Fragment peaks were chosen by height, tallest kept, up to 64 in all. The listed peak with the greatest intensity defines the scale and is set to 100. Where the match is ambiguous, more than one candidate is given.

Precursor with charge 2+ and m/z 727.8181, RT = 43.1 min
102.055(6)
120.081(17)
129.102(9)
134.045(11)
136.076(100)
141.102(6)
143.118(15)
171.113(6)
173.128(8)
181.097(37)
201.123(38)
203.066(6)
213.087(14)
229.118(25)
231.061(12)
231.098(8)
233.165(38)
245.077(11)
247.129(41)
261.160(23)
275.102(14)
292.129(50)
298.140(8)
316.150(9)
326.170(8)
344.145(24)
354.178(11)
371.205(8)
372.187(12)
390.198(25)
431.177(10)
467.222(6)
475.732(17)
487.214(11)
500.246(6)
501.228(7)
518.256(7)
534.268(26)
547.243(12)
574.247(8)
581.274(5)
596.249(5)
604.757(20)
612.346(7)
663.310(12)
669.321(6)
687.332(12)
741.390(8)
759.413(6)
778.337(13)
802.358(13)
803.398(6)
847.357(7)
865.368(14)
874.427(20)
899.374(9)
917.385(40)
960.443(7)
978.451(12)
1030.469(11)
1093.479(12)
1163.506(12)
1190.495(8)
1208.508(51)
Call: YQK[+114.0429]EDSLDDLD
Certainty: 0.99
Mods: a diglycine remnant of ubiquitin on K3
Chemical formula: C60H91N15O27
Theoretical neutral mass: 1453.6209 Da
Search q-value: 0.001
Source protein: Transmembrane 9 superfamily member (CELE_Y41D4A.4, U4PRX8)
Residues the ladder does not order: Y1-Q2
Labelled peaks: 102.055 -> imm(E), 134.045 -> y1, 136.076 -> imm(Y), 173.128 -> int SL-CO, 201.123 -> int SL, 203.066 -> int DS, 229.118 -> y2-H2O, 231.061 -> int DD, 245.077 -> int ED, 247.129 -> y2, 275.102 -> b2-NH3, 292.129 -> b2, 298.140 -> int DSL-H2O, 316.150 -> int DSL, 344.145 -> y3-H2O, 354.178 -> int K[+114.0429]E-H2O, 371.205 -> int QK[+114.0429], 372.187 -> int K[+114.0429]E, 431.177 -> int DSLD, 487.214 -> int K[+114.0429]ED, 500.246 -> int QK[+114.0429]E, 534.268 -> b3, 547.243 -> b8++, 574.247 -> int K[+114.0429]EDS, 596.249 -> b9-NH3++, 604.757 -> b9++, 663.310 -> b4, 778.337 -> b5, 847.357 -> b6-H2O, 865.368 -> b6, 960.443 -> b7-H2O, 978.451 -> b7, 1093.479 -> b8, 1163.506 -> y9, 1190.495 -> b9-H2O, 1208.508 -> b9

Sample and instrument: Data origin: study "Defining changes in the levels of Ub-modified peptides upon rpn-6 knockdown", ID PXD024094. Organism: Caenorhabditis elegans. Sample conditions: material: whole worms; genotype: wild type; time: day 5 of adulthood; extract: diGly (K-ε-GG) peptide enrichment; treatment: rpn-6 RNAi. The proteins had been digested by trypsin. The measurements used Q Exactive HF as the mass spectrometer and HCD for fragmentation.